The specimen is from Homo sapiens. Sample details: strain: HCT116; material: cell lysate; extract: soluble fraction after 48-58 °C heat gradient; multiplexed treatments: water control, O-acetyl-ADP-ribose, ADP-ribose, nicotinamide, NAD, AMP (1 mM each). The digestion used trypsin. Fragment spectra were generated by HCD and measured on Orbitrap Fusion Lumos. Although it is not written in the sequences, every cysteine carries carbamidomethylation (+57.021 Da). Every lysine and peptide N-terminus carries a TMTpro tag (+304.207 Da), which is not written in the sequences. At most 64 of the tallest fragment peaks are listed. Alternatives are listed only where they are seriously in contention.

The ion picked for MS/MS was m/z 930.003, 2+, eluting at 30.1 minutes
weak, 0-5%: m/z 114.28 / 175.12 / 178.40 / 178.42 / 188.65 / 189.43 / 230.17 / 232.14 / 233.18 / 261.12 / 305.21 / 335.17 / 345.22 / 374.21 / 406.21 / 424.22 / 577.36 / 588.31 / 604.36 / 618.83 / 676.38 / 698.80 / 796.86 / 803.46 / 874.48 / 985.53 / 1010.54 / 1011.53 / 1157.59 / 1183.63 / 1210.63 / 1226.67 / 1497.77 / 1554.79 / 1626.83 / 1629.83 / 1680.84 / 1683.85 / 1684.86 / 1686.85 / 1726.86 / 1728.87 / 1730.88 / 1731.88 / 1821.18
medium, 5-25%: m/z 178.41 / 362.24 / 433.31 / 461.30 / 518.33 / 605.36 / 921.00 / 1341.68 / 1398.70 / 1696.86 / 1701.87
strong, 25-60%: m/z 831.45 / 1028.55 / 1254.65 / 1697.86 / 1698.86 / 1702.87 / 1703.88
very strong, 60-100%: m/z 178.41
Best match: GVGSPEPGPTAPYLGR - near certain, 99%
Modifications: only the fixed ones; Calculated monoisotopic mass: 1857.9910 Da; Matched intensity: 37%; Bonds covered: 11 of 15; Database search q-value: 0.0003; Species: Homo sapiens; Measured neutral mass: 1857.991 Da; Order not shown by the fragments: P7-G8, P9-T10, A11-Y13
Ions assigned: 175.12: y1, 232.14: y2, 305.21: tag ion, 345.22: y3, 362.24: b1, 374.21: int PYL, 424.22: int PGPTA, 433.31: a2, 461.30: b2, 518.33: b3, 577.36: a4, 588.31: y5-NH3, 605.36: b4, 676.38: y6, 803.46: a6, 831.45: b6, 874.48: y8, 921.00: parent-H2O++, 985.53: b8, 1010.54: y10-H2O, 1011.53: y10-NH3, 1028.55: y10, 1157.59: y11, 1183.63: b10, 1341.68: y13, 1398.70: y14, 1497.77: y15